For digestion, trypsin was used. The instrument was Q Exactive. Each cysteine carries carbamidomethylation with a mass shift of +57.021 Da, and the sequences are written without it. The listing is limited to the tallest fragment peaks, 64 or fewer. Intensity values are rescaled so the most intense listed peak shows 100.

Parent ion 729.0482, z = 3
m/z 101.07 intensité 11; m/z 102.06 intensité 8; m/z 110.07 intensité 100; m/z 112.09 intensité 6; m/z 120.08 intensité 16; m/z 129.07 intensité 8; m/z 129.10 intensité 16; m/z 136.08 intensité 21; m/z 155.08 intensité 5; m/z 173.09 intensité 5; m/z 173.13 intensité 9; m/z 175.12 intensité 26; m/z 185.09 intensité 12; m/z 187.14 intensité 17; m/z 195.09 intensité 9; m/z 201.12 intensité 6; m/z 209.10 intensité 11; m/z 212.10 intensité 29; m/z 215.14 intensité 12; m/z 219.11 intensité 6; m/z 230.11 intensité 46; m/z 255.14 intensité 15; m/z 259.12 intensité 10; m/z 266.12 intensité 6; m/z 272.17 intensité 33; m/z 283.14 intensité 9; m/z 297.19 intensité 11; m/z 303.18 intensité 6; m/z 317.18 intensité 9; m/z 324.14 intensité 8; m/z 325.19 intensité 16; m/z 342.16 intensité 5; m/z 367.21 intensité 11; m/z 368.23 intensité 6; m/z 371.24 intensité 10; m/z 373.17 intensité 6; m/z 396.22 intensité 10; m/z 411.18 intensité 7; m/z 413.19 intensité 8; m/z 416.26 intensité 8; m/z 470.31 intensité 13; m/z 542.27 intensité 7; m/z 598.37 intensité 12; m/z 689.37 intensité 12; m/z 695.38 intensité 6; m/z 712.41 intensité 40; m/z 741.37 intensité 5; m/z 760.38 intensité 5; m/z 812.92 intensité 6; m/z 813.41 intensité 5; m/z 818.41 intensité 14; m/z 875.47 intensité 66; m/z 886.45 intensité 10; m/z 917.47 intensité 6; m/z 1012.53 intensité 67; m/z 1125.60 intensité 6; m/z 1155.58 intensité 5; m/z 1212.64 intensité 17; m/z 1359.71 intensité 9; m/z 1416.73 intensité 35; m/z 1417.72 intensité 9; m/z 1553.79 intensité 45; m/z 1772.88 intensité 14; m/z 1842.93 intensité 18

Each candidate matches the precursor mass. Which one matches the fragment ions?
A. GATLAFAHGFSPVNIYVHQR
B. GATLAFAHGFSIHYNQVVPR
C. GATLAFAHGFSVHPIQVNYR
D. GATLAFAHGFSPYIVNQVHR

B, GATLAFAHGFSIHYNQVVPR.

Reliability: very high
Ion assignments:
y1 +R	175.12
y2 +P	272.17
y3 +V	371.24
y4 +V	470.31
y5 +Q	598.37
y6 +N	712.41
y7 +Y	875.47
y8 +H	1012.53
y9 +I	1125.60
y10 +S	1212.64
y11 +F	1359.71
y12 +G	1416.73
y13 +H	1553.79
y14^2 +A	812.92
y15^2 +F	886.45
y16 +A	1842.93
b2 +GA	129.07
b3 +T	230.11
y2-NH3	255.14
y6-NH3	695.38
b3-H2O	212.10
b4-H2O	325.19
b5-H2O	396.22
b12-H2O	1155.58
AT-H2O internal	155.08
AT internal	173.09
SI-CO internal	173.13
TL-CO internal	187.14
HG internal	195.09
SI internal	201.12
AH internal	209.10
TL internal	215.14
AF internal	219.11
AHG internal	266.12
HGF internal	342.16
FAHG internal	413.19
imm H	110.07
imm R-NH3	112.09
imm F	120.08
imm Y	136.08